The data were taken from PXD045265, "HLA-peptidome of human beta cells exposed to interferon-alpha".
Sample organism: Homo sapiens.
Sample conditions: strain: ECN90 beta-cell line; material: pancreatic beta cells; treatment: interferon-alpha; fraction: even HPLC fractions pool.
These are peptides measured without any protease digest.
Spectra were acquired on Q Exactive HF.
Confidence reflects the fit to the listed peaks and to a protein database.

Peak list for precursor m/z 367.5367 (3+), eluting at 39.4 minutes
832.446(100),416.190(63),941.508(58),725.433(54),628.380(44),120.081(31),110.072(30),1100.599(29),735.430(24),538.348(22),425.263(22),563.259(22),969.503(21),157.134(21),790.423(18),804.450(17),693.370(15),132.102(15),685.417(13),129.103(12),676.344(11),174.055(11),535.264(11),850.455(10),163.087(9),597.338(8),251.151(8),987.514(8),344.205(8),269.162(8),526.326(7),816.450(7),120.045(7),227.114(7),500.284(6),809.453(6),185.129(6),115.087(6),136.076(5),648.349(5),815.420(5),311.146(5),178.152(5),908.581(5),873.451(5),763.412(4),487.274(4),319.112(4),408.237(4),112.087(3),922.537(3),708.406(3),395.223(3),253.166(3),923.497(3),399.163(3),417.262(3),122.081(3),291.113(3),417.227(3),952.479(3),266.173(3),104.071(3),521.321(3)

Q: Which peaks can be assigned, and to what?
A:
immonium H	110.072
immonium R-NH3	112.087
immonium F	120.081
y1	132.102
b2-NH3	227.114
y2-H2O	251.151
y2	269.162
b4-NH3	399.163
y3-NH3	408.237
b4	416.190
FLR internal	417.262
y3	425.263
y4-NH3	521.321
a5	535.264
y4	538.348
b5	563.259
a6	648.349
b6	676.344
y5	685.417
a7	804.450
b7-NH3	815.420
b7	832.446
a8	941.508
b8-NH3	952.479
b8	969.503
precursor	1100.599

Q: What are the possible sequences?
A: SRGDFLRHL (prob. 99%)

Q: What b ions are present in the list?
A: b4, b5, b6, b7 and b8.